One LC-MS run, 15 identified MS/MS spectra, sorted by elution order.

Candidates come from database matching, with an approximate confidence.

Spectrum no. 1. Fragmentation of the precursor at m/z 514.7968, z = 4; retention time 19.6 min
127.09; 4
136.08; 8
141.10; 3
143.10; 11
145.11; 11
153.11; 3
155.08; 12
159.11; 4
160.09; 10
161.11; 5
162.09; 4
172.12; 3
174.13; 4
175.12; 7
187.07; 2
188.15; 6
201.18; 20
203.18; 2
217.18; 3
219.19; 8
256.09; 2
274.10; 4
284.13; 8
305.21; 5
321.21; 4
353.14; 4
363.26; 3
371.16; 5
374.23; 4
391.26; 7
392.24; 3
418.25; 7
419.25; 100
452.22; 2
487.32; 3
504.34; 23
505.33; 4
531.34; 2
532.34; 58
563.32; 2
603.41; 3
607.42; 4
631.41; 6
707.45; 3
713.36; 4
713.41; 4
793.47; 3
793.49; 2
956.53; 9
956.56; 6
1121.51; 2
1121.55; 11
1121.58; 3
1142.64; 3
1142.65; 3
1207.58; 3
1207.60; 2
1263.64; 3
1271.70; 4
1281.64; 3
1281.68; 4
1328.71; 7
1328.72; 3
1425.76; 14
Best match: [iTRAQ8plex]-NLVPGESVYGEK[iTRAQ8plex]R (0.99)
Modifications: an iTRAQ 8-plex tag on the N-terminus and an iTRAQ 8-plex tag on K12; Cleavages seen: 10 of 12; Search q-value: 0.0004; Neutral mass: 2055.158 Da
Marked peaks:
127.09 → internal PG-CO
136.08 → imm. Y
155.08 → internal PG
175.12 → y_1
187.07 → internal GE
256.09 → internal GES-H2O
274.10 → internal GES
284.13 → internal PGE
305.21 → intact tag
371.16 → internal PGES
391.26 → a_1
419.25 → b_1
504.34 → a_2
532.34 → b_2
563.32 → y_7-NH3(2+)
603.41 → a_3
607.42 → y_2
631.41 → b_3
793.49 → y_4
956.56 → y_5
1142.65 → y_7
1271.70 → y_8
1328.71 → y_9
1425.76 → y_10

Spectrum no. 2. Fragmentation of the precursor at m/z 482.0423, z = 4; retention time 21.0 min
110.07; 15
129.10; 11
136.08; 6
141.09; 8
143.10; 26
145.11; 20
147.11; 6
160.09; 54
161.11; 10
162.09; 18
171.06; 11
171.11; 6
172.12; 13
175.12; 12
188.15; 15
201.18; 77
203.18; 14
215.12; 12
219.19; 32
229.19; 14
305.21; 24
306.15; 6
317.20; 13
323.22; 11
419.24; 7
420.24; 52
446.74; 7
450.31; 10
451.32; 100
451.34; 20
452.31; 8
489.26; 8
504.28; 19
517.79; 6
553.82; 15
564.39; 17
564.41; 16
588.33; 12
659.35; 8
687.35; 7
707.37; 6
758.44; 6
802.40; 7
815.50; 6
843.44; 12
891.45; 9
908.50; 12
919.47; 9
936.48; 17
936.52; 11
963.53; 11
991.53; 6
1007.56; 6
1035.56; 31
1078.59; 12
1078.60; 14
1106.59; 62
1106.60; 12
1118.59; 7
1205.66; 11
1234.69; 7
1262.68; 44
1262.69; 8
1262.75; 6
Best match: [iTRAQ8plex]-DMRQTVAVGVIK[iTRAQ8plex] (0.99)
Modifications: an iTRAQ 8-plex tag on the N-terminus and an iTRAQ 8-plex tag on K12; Cleavages seen: 9 of 11; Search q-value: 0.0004; Neutral mass: 1924.140 Da
Marked peaks:
305.21 → intact tag
420.24 → b_1
451.32 → y_1
564.39 → y_2
707.37 → b_3
919.47 → b_5-NH3
936.48 → b_5
1007.56 → a_6
1035.56 → b_6
1078.59 → a_7
1106.60 → b_7
1205.66 → b_8
1234.69 → a_9
1262.68 → b_9

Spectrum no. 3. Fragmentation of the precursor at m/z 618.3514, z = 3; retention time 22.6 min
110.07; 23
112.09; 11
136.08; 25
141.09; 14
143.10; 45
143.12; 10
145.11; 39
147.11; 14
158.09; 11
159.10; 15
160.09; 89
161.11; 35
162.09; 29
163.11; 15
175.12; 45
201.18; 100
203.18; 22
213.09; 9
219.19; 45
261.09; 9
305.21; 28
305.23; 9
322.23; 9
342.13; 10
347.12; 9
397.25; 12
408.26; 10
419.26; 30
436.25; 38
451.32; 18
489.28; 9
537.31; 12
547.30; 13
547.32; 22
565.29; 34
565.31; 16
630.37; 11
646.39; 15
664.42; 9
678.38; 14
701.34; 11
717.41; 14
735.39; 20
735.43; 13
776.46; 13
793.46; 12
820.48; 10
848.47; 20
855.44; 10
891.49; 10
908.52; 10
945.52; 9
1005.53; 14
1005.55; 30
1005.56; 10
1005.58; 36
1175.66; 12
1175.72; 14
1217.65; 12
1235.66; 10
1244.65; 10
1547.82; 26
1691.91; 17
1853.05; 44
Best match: [iTRAQ8plex]-MEIGLPDEK[iTRAQ8plex]GR (0.99)
Modifications: an iTRAQ 8-plex tag on the N-terminus and an iTRAQ 8-plex tag on K9; Cleavages seen: 8 of 10; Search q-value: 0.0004; Neutral mass: 1852.032 Da
Marked peaks:
112.09 → imm. R-NH3
158.09 → y_1-NH3
175.12 → y_1
305.21 → intact tag
397.25 → y_4(2+)
408.26 → a_1
436.25 → b_1
537.31 → a_2
565.29 → b_2
678.38 → b_3
735.39 → b_4
776.46 → y_4-NH3
793.46 → y_4
820.48 → a_5
848.47 → b_5
891.49 → y_5-NH3
908.52 → y_5
945.52 → b_6
1005.56 → y_6
1175.66 → y_8

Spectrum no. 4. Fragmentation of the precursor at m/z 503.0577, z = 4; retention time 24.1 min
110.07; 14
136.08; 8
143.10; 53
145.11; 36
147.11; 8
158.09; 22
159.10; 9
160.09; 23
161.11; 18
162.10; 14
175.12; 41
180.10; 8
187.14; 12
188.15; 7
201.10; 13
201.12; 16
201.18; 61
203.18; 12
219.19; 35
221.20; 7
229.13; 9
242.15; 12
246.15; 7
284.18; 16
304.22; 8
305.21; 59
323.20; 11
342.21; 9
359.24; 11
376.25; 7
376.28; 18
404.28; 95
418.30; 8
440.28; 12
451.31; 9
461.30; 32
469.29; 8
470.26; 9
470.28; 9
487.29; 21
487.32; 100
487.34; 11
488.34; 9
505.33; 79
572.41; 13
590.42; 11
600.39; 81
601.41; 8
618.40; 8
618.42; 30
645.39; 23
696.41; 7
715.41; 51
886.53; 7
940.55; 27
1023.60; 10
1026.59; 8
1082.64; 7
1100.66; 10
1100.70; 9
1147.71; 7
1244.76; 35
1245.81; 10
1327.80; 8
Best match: [iTRAQ8plex]-VTIM[Oxidation]PK[iTRAQ8plex]DIQLAR (0.99)
Modifications: an iTRAQ 8-plex tag on the N-terminus, oxidation on M4 and an iTRAQ 8-plex tag on K6; Cleavages seen: 11 of 11; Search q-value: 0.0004; Neutral mass: 2008.202 Da
Marked peaks:
158.09 → y_1-NH3
175.12 → y_1
229.13 → y_2-NH3
242.15 → internal IQ
246.15 → y_2
305.21 → intact tag
342.21 → y_3-NH3
359.24 → y_3
376.28 → a_1
404.28 → b_1
469.29 → y_4-H2O
470.26 → internal DIQL
470.28 → y_4-NH3
487.29 → y_4
487.32 → b_2-H2O
505.33 → b_2
590.42 → a_3
600.39 → y_5
618.42 → b_3
645.39 → internal PK[iTRAQ8plex]D
696.41 → y_9(2+)
715.41 → y_6
886.53 → internal PK[iTRAQ8plex]DIQ
1147.71 → y_7
1244.76 → y_8
1327.80 → y_9-CH4SO

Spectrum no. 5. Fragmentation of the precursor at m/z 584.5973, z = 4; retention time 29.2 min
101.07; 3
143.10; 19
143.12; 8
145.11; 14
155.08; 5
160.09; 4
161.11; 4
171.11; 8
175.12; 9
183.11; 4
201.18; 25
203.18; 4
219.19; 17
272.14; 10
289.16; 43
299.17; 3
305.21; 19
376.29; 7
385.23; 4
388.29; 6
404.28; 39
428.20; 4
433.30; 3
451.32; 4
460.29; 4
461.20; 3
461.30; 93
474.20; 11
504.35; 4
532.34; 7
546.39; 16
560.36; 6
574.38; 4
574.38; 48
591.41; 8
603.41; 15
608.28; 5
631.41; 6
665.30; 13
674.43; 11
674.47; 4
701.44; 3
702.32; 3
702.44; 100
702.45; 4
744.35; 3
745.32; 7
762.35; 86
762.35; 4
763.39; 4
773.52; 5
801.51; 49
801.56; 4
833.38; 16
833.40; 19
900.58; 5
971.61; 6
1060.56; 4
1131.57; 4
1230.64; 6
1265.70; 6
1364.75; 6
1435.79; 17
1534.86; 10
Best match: [iTRAQ8plex]-VGLQVVAVK[iTRAQ8plex]APGFGDNR (0.99)
Modifications: an iTRAQ 8-plex tag on the N-terminus and an iTRAQ 8-plex tag on K9; Cleavages seen: 15 of 16; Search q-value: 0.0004; Neutral mass: 2334.360 Da
Marked peaks:
101.07 → imm. Q
143.12 → internal GL-CO
155.08 → internal PG
171.11 → internal GL
175.12 → y_1
272.14 → y_2-NH3
289.16 → y_2
299.17 → internal GLQ
305.21 → intact tag
376.29 → a_1
404.28 → b_1
433.30 → a_2
461.20 → y_4
461.30 → b_2
474.20 → internal PGFGD
504.35 → internal K[iTRAQ8plex]A
546.39 → a_3
574.38 → b_3
603.41 → internal AVK[iTRAQ8plex]
608.28 → y_5
665.30 → y_6
702.45 → b_4
744.35 → y_7-H2O
745.32 → y_7-NH3
762.35 → y_7
773.52 → a_5
801.51 → b_5
833.38 → y_8
900.58 → b_6
971.61 → b_7
1265.70 → y_9
1364.75 → y_10
1435.79 → y_11
1534.86 → y_12

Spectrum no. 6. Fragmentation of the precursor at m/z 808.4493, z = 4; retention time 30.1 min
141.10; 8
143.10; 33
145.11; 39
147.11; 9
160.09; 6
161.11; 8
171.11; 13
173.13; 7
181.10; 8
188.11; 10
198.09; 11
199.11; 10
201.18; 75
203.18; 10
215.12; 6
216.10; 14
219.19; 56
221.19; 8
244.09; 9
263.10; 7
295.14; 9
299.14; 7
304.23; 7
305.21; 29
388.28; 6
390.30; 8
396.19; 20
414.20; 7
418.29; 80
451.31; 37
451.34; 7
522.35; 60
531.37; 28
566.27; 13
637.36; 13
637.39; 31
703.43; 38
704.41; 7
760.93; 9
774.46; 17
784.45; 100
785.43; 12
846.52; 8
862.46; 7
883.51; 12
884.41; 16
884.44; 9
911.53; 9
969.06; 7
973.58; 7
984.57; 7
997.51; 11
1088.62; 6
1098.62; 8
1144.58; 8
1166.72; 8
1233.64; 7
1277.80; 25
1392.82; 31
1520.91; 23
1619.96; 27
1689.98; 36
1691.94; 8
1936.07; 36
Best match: [iTRAQ8plex]-LIGDAAK[iTRAQ8plex]NQVAMNPTNTVFDAK[iTRAQ8plex] (0.99)
Modifications: an iTRAQ 8-plex tag on the N-terminus, an iTRAQ 8-plex tag on K7 and an iTRAQ 8-plex tag on K22; Cleavages seen: 13 of 21; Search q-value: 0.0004; Neutral mass: 3229.768 Da
Marked peaks:
171.11 → internal IG
198.09 → internal TN-H2O
216.10 → internal TN
244.09 → internal GDA
263.10 → internal FD
305.21 → intact tag
390.30 → a_1
414.20 → internal PTNT
418.29 → b_1
451.31 → y_1
522.35 → y_2
531.37 → b_2
637.39 → y_3
703.43 → b_4
774.46 → b_5
784.45 → y_4
883.51 → y_5
984.57 → y_6
1098.62 → y_7
1277.80 → b_7
1689.98 → b_11

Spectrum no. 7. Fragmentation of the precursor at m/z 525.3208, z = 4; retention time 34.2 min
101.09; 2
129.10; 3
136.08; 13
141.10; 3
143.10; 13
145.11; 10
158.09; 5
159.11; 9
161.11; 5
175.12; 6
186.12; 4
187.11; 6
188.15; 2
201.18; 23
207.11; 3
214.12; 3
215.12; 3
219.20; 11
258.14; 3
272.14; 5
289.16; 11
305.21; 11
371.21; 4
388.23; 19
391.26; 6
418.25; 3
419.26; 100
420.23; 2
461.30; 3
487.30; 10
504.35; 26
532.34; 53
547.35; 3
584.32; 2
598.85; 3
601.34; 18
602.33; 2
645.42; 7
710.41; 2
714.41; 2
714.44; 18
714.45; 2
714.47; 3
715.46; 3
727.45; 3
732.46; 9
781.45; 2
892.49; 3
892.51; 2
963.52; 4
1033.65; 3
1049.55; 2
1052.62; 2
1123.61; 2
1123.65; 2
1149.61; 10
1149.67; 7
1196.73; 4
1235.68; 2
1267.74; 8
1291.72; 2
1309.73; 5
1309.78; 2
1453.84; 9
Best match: [iTRAQ8plex]-NLLSVAYK[iTRAQ8plex]NVVGGR (0.99)
Modifications: an iTRAQ 8-plex tag on the N-terminus and an iTRAQ 8-plex tag on K8; Cleavages seen: 12 of 13; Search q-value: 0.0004; Neutral mass: 2097.254 Da
Marked peaks:
136.08 → imm. Y
158.09 → y_1-NH3
159.11 → internal SV-CO
175.12 → y_1
186.12 → internal NV-CO
187.11 → internal SV
214.12 → internal NV
215.12 → y_2-NH3
258.14 → internal SVA
272.14 → y_3-NH3
289.16 → y_3
305.21 → intact tag
371.21 → y_4-NH3
388.23 → y_4
391.26 → a_1
419.26 → b_1
487.30 → y_5
504.35 → a_2
532.34 → b_2
547.35 → internal K[iTRAQ8plex]N
584.32 → y_6-NH3
598.85 → y_8(2+)
601.34 → y_6
645.42 → b_3
710.41 → internal YK[iTRAQ8plex]N
714.45 → b_4-H2O
732.46 → b_4
1033.65 → y_7
1267.74 → y_9
1453.84 → y_11

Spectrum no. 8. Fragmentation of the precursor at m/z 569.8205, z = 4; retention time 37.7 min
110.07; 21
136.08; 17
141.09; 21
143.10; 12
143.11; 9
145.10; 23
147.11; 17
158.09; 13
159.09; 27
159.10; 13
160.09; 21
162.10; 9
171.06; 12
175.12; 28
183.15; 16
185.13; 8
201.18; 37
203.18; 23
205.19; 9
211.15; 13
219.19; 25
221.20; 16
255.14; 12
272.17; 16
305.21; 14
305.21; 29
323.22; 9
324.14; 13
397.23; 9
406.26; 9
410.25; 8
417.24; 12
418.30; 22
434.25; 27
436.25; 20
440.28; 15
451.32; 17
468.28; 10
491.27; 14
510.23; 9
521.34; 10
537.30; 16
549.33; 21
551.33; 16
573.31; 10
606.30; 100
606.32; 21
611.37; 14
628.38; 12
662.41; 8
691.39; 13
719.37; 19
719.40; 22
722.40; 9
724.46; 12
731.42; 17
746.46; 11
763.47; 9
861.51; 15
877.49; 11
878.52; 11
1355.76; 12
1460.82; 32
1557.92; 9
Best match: [iTRAQ8plex]-EGDLPPLWWHIVTRPR (0.99)
Modifications: an iTRAQ 8-plex tag on the N-terminus; Cleavages seen: 9 of 15; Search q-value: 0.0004; Neutral mass: 2275.253 Da
Marked peaks:
110.07 → imm. H
158.09 → y_1-NH3
159.09 → imm. W
175.12 → y_1
255.14 → y_2-NH3
272.17 → y_2
305.21 → intact tag
406.26 → a_1
434.25 → b_1
491.27 → b_2
606.30 → b_3
611.37 → y_5-NH3
628.38 → y_5
691.39 → a_4
719.40 → b_4
722.40 → y_11-NH3(2+)
724.46 → y_6-NH3
861.51 → y_7-NH3
878.52 → y_7
1460.82 → y_11

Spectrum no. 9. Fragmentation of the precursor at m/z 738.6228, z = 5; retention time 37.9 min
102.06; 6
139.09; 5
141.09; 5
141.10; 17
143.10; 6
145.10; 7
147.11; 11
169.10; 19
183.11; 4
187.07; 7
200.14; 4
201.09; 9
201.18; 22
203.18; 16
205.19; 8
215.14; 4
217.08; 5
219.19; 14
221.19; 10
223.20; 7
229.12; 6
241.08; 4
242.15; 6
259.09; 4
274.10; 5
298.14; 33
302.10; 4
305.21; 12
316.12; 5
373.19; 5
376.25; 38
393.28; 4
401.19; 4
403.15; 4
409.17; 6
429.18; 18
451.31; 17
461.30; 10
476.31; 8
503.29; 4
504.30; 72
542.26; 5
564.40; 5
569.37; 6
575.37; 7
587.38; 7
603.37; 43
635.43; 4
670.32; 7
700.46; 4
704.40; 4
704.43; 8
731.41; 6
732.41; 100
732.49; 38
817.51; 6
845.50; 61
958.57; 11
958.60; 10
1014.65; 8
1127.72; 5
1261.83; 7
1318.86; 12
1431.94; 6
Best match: [iTRAQ8plex]-AQVEIITDGEEPAEMIQVLGPK[iTRAQ8plex]PALK[iTRAQ8plex] (0.99)
Modifications: an iTRAQ 8-plex tag on the N-terminus, an iTRAQ 8-plex tag on K22 and an iTRAQ 8-plex tag on K26; Cleavages seen: 13 of 25; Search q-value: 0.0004; Neutral mass: 3688.078 Da
Marked peaks:
102.06 → imm. E
141.10 → internal PA-CO
169.10 → internal PA
187.07 → internal GE
201.09 → internal AE
229.12 → internal VE
242.15 → internal IQ
259.09 → internal EE
298.14 → internal EPA
302.10 → internal DGE
305.21 → intact tag
376.25 → b_1
451.31 → y_1
476.31 → a_2
504.30 → b_2
564.40 → y_2
575.37 → a_3
603.37 → b_3
635.43 → y_3
670.32 → internal PAEMIQ
700.46 → internal LGPK[iTRAQ8plex]
732.41 → b_4
732.49 → y_4
817.51 → a_5
845.50 → b_5
958.57 → b_6
1261.83 → y_6
1318.86 → y_7
1431.94 → y_8

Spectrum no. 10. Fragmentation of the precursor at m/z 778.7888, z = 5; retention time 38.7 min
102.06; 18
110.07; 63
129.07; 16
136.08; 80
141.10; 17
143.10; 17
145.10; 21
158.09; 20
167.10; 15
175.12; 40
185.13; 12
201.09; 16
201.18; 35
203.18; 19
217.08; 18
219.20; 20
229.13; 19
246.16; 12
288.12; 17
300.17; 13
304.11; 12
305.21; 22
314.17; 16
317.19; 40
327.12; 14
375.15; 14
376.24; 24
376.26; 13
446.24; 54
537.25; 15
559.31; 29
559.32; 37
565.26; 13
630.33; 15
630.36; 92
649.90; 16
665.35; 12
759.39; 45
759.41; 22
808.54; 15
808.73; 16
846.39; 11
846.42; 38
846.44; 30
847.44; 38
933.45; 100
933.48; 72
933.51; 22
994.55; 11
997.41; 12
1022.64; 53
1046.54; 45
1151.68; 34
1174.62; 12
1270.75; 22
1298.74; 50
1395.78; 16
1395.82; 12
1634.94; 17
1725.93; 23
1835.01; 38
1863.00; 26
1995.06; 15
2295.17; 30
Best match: [iTRAQ8plex]-AK[iTRAQ8plex]VDEFPLC[Carbamidomethyl]GHMVSDEYEQLSSEALEAAR (0.99)
Modifications: an iTRAQ 8-plex tag on the N-terminus, an iTRAQ 8-plex tag on K2 and carbamidomethylation on C9; Cleavages seen: 22 of 28; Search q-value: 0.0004; Neutral mass: 3888.908 Da
Marked peaks:
102.06 → imm. E
110.07 → imm. H
136.08 → imm. Y
158.09 → y_1-NH3
175.12 → y_1
185.13 → internal AL
217.08 → internal SE
229.13 → y_2-NH3
246.16 → y_2
300.17 → y_3-NH3
304.11 → internal SSE
305.21 → intact tag
314.17 → internal EAL
317.19 → y_3
375.15 → internal SSEA
376.26 → b_1
446.24 → y_4
559.32 → y_5
565.26 → internal PLC[Carbamidomethyl]GH
630.36 → y_6
665.35 → b_12(3+)
759.39 → y_7
808.54 → b_2
808.73 → b_16(3+)
846.42 → y_8
933.45 → y_9
1022.64 → b_4
1046.54 → y_10
1151.68 → b_5
1174.62 → y_11
1270.75 → a_6
1298.74 → b_6
1395.82 → b_7
1725.93 → b_10
1835.01 → a_11
1863.00 → b_11
2295.17 → b_15

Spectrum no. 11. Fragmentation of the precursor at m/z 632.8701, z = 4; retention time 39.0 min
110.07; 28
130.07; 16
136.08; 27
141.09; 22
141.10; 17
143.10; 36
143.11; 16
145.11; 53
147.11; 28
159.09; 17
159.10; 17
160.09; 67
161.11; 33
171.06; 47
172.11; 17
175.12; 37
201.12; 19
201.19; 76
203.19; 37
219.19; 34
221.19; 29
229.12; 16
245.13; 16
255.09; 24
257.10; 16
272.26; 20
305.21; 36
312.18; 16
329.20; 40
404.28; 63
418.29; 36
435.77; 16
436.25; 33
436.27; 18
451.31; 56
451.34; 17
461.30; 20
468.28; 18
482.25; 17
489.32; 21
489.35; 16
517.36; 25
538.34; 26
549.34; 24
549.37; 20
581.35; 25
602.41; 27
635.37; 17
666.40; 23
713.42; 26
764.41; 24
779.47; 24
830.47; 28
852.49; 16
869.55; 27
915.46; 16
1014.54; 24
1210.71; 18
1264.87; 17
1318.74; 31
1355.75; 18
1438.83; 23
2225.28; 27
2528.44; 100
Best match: [iTRAQ8plex]-VIMATNRIDILDSALLRPGR (0.90)
Modifications: an iTRAQ 8-plex tag on the N-terminus; Cleavages seen: 7 of 19; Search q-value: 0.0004; Neutral mass: 2527.451 Da
Marked peaks:
175.12 → y_1
305.21 → intact tag
329.20 → y_3
404.28 → b_1
468.28 → y_4-NH3
517.36 → b_2
581.35 → y_5-NH3
830.47 → b_12(2+)
852.49 → y_8-NH3
869.55 → y_8
1210.71 → y_11
1318.74 → b_9
1438.83 → y_13
2528.44 → parent

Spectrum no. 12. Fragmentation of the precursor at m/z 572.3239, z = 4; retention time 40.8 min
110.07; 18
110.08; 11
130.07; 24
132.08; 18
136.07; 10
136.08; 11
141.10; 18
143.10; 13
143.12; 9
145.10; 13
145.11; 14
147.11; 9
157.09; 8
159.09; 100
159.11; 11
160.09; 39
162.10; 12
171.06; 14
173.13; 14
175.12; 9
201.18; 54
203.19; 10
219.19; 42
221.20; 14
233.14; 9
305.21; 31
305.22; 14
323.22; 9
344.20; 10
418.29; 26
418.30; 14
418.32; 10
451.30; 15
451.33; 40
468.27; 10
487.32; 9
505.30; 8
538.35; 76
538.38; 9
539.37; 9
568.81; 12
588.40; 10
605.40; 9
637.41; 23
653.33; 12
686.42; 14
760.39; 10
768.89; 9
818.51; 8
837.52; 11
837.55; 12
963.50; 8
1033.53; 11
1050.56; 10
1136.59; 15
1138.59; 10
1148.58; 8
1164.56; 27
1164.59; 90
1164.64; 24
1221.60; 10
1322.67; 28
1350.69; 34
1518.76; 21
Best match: [iTRAQ8plex]-LREMESNWVSLVSK[iTRAQ8plex] (0.99)
Modifications: an iTRAQ 8-plex tag on the N-terminus and an iTRAQ 8-plex tag on K14; Cleavages seen: 8 of 13; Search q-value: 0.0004; Neutral mass: 2285.266 Da
Marked peaks:
159.09 → imm. W
305.21 → intact tag
418.30 → b_1
451.33 → y_1
538.35 → y_2
637.41 → y_3
686.42 → b_3-NH3
760.39 → b_10-NH3(2+)
768.89 → b_10(2+)
1033.53 → b_6-NH3
1050.56 → b_6
1164.59 → b_7
1350.69 → b_8
1518.76 → b_10-H2O

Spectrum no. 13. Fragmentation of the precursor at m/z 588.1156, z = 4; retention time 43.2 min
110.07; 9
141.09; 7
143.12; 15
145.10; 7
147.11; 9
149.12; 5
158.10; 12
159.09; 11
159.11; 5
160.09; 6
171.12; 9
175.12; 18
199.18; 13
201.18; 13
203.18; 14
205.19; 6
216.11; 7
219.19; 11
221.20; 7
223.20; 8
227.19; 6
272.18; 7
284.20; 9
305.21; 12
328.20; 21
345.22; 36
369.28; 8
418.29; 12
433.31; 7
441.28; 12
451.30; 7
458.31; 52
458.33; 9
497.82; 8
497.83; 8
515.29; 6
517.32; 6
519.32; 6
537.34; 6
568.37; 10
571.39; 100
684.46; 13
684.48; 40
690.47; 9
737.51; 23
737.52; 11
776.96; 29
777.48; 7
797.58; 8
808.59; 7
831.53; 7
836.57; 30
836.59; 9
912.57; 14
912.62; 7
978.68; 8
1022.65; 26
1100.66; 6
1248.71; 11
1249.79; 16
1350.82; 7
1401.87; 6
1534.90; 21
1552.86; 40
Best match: [iTRAQ8plex]-K[iTRAQ8plex]VWINTSDIILIGLR (0.99)
Modifications: an iTRAQ 8-plex tag on the N-terminus and an iTRAQ 8-plex tag on K1; Cleavages seen: 13 of 14; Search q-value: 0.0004; Neutral mass: 2348.433 Da
Marked peaks:
159.09 → imm. W
175.12 → y_1
305.21 → intact tag
328.20 → y_3-NH3
345.22 → y_3
441.28 → y_4-NH3
458.31 → y_4
568.37 → b_4(2+)
571.39 → y_5
684.48 → y_6
737.51 → b_1
776.96 → b_8(2+)
808.59 → a_2
836.59 → b_2
912.57 → y_8
1022.65 → b_3
1100.66 → y_10
1249.79 → b_5
1350.82 → b_6
1534.90 → b_8-H2O

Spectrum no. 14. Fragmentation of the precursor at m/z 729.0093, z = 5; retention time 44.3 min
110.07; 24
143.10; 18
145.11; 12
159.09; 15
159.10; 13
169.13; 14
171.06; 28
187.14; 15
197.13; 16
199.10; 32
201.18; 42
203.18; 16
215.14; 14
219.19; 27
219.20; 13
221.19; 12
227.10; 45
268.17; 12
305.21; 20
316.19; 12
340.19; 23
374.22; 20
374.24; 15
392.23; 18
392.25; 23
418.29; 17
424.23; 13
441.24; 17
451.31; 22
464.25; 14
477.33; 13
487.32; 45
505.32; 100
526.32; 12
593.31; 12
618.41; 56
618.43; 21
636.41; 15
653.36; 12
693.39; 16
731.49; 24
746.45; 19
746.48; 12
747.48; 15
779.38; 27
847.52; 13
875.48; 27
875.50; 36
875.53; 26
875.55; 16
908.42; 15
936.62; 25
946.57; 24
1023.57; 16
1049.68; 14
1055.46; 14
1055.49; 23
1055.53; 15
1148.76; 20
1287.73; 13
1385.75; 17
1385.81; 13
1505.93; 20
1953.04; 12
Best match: [iTRAQ8plex]-SIIQEFPEITILTTEVHPVAPTHFGQK[iTRAQ8plex] (0.90)
Modifications: an iTRAQ 8-plex tag on the N-terminus and an iTRAQ 8-plex tag on K27; Cleavages seen: 10 of 26; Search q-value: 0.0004; Neutral mass: 3640.010 Da
Marked peaks:
110.07 → imm. H
316.19 → internal LTT
392.23 → y_4(2+)
392.25 → b_1
451.31 → y_1
477.33 → a_2
487.32 → b_2-H2O
505.32 → b_2
618.41 → b_3
636.41 → y_3
693.39 → y_10(2+)
746.48 → b_4
875.50 → b_5
1385.81 → y_10
1953.04 → y_15
Likely interfering peptide: [iTRAQ8plex]-AK[iTRAQ8plex]QIVWNGPVGVFEWEAFAR, 4+, precursor 728.91. Ions: y_7 908.42, b_4 1049.68, y_8 1055.49, b_5 1148.76

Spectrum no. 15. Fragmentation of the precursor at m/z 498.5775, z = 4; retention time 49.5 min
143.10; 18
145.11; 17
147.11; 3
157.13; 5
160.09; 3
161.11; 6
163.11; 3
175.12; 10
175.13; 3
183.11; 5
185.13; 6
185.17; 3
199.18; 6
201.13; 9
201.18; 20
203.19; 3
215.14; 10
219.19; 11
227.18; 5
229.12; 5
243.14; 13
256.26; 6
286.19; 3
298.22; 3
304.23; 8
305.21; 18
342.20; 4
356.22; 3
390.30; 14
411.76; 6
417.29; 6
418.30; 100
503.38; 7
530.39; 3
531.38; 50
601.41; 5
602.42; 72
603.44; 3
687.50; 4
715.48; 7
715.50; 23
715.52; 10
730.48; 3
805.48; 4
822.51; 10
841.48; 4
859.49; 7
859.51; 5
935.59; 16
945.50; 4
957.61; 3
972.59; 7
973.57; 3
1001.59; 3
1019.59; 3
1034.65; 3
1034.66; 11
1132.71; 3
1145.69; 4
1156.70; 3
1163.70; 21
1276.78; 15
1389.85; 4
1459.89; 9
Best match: [iTRAQ8plex]-LIALLEVLSQK[iTRAQ8plex]R (0.99)
Modifications: an iTRAQ 8-plex tag on the N-terminus and an iTRAQ 8-plex tag on K11; Cleavages seen: 9 of 11; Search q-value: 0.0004; Neutral mass: 1990.281 Da
Marked peaks:
175.12 → y_1
305.21 → intact tag
342.20 → internal LEV
356.22 → internal LLE
390.30 → a_1
411.76 → y_4(2+)
418.30 → b_1
503.38 → a_2
531.38 → b_2
602.42 → b_3
687.50 → a_4
715.50 → b_4
805.48 → y_4-NH3
822.51 → y_4
935.59 → y_5
1034.66 → y_6
1145.69 → y_7-H2O
1163.70 → y_7
1276.78 → y_8
1389.85 → y_9

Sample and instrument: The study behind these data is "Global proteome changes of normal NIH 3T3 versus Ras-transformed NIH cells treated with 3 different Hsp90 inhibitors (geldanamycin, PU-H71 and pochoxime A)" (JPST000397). Biological source: Mus musculus. Sample details: material: cultured fibroblast cells; time: 24 h treatment; medium: DMEM with 10% fetal bovine serum; mixed in run: normal NIH-3T3 and Ras-transformed NIH-3T3 cells treated with vehicle (DMSO), geldanamycin, PU-H71 or pochoxime A. The enzyme used for digestion was trypsin. Data were collected on TripleTOF 5600.